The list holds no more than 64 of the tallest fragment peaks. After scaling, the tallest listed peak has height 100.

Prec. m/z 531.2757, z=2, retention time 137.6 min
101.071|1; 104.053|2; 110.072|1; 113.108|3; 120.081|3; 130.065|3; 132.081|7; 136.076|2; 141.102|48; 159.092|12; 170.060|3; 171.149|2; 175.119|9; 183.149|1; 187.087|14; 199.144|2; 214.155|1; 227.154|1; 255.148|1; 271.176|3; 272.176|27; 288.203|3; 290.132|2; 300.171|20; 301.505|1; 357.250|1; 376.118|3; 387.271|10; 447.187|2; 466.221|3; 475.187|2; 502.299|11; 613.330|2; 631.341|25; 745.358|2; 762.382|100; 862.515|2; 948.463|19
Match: LWMEDVIR (confidence 98%)
Modifications: none | Formula: C48H76N12O13S | Calculated monoisotopic mass: 1060.5376 Da | Matched intensity: 71% | Observed mass: 1060.537 Da | Order taken from the database: none
Peak assignments: 762.382: y6, 272.176: a2, 631.341: y5, 300.171: b2, 948.463: y7, 159.092: imm W, 502.299: y4, 387.271: y3, 175.119: y1, 466.221: y7-NH3++, 376.118: int(MED), 288.203: y2, 271.176: y2-NH3, 104.053: imm M, 475.187: int(MEDV), 613.330: y5-H2O, 745.358: y6-NH3

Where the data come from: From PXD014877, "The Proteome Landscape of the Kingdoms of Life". Conditions of this sample: organism: Gallus gallus; fraction: high-pH fraction 7. Digestion: trypsin. Instrument: Q Exactive; fragmentation: HCD.